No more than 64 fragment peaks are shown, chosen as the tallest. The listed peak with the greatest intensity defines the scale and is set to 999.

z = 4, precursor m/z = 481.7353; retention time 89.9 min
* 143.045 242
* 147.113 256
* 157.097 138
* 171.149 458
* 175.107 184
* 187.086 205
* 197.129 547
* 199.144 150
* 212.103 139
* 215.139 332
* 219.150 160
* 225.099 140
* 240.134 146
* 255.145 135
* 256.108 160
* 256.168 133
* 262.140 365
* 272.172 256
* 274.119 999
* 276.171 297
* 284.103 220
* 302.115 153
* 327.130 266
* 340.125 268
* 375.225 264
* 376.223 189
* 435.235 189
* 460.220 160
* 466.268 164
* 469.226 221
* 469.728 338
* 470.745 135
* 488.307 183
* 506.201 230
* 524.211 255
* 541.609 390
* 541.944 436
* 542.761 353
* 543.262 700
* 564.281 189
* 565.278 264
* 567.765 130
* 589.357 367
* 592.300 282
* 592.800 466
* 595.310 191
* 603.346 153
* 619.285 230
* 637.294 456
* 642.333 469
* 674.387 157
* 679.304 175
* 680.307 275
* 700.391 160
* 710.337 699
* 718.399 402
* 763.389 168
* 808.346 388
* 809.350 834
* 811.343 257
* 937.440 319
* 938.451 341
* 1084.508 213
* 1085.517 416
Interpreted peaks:
ion	m/z
y1	147.113
y3	376.223
y5	603.346
y6	674.387
y8++	470.745
y10++	592.300
y13++	763.389
y14+++	541.609
b2	302.115
b2-H2O	284.103
a2	274.119
y14+++ isotope	541.944
Proposed peptides:
- DWPNDIKDEHANITQK, probability 99%
Molecular formula: C83H126N24O29 | Calculated mass: 1922.9123 Da | Error: -0.1 ppm | Cleavages seen: 8 of 15 | Order taken from the database: D1-W2, N4-I6, K7-D8, E9-H10, N12-I13, T14-Q15
Apparently also in the isolation window: SHDPSLVDEATFK, 3+, precursor 482.57. Ions: b2 225.099, b3 340.125, y4 466.268, b5 524.211, y5 595.310, b6 637.294, y6 710.337

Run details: Sample details: organism: Helicobacter pylori. Proteolysis: trypsin.